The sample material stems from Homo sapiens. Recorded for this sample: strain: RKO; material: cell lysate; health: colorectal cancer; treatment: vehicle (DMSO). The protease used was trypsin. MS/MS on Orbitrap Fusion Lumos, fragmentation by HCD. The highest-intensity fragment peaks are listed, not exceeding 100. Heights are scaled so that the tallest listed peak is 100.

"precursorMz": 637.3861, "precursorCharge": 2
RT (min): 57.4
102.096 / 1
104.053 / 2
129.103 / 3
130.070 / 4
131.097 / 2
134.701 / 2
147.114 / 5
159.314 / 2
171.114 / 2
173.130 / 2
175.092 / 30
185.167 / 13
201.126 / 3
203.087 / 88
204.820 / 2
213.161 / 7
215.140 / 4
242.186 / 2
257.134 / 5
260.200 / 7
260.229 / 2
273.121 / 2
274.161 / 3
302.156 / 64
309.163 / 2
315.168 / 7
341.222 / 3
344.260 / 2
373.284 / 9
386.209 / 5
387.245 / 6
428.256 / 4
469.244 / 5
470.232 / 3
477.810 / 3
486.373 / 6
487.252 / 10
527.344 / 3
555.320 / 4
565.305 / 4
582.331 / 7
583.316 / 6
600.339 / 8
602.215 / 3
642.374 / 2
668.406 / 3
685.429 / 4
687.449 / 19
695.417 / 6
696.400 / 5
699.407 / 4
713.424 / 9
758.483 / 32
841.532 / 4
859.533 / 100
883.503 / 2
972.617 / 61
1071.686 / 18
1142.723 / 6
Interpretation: MAVLAPLIALVY, probability 75%
Fragment ions: 104.053 [imm. M] | 171.114 [internal-AV] | 175.092 [a2] | 185.167 [internal-VL-CO] | 203.087 [b2] | 213.161 [internal-VL] | 274.161 [a3] | 302.156 [b3] | 859.533 [y8] | 972.617 [y9] | 1071.686 [y10] | 1142.723 [y11]